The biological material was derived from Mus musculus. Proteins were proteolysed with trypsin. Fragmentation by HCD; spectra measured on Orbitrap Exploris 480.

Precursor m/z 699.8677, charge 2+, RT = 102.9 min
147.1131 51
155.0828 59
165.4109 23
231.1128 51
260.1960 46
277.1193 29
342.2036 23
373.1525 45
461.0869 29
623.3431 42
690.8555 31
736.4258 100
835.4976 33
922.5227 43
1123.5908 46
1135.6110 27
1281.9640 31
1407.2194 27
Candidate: QFNSSVLSFEIK 0.99
Formula: C64H99N15O20; Theoretical neutral mass: 1397.7191 Da; Mass error: +1.3 ppm; Cleavages seen: 7 of 11; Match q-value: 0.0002; Protein: TRAF-interacting protein with FHA domain-containing protein A (Tifa, Q793I8)
Assignments: 147.1131: y1, 260.1960: y2, 623.3431: y5, 736.4258: y6, 835.4976: y7, 922.5227: y8, 1123.5908: y10, 373.1525: b3-NH3, 690.8555: parent-H2O(2+), 277.1193: internal FE